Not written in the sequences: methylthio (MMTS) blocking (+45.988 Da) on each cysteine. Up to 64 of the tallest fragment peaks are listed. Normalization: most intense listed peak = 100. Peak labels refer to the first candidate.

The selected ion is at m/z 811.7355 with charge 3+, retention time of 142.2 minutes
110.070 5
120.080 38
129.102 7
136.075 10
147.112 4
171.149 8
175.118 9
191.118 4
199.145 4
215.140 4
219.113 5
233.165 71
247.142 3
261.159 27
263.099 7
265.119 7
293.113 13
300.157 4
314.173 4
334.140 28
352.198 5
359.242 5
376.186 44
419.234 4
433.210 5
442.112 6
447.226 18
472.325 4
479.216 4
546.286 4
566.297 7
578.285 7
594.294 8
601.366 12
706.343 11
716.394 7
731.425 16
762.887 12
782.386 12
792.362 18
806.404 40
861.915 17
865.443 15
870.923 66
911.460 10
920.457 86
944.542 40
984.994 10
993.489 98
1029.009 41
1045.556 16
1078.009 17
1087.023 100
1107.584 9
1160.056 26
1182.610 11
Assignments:
- 175.118: y1 +R
- 359.242: y3 +IA
- 472.325: y4 +I
- 601.366: y5 +E
- 716.394: y6 +D
- 1045.556: y9 +TEV
- 1182.610: y10 +H
- 706.343: y12++ +ND
- 762.887: y13++ +L
- 806.404: y14++ +S
- 870.923: y15++ +E
- 920.457: y16++ +V
- 1087.023: y19++ +DAF
- 261.159: b2 +LF
- 376.186: b3 +D
- 447.226: b4 +A
- 594.294: b5 +F
- 861.915: y15-H2O++
- 911.460: y16-H2O++
- 984.994: y17-H2O++
- 1078.009: y19-H2O++
- 233.165: a2
- 566.297: a5
- 191.118: int AF-CO
- 219.113: int AF
- 247.142: int FV
- 334.140: int FDA
- 433.210: int DAFV
- 110.070: immonium H
- 120.080: immonium F
Ranking:
1) LFDAFVESLNDHTEVDEIIAR	99%
Modified residues: none | Formula: C108H165N27O37 | Error: -0.5 ppm | Matched intensity: 65% | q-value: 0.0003 | Protein: NRDE family protein (HPBE_LOCUS6907, A0A183FIY1) | Species: Heligmosomoides polygyrus | Order not fixed by the main ion series: L1-F2, N10-D11, T13-V15, I19-A20

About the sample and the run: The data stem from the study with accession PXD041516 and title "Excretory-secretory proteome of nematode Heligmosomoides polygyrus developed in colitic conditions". Organism: Heligmosomoides polygyrus bakeri. The study compares the excretory-secretory proteins of Heligmosomoides polygyrus bakeri fourth-stage larvae, males and females, that developed in mice with dextran sulphate sodium-induced colitis or in untreated control mice. Larvae were collected six days after infection, cultured by sex, and their secreted proteins identified by LC-MS/MS. Recorded for this sample: material: excretory-secretory products; time: L4 stage (6 days post infection). For digestion, trypsin was used. Source instrument: LTQ Orbitrap Elite.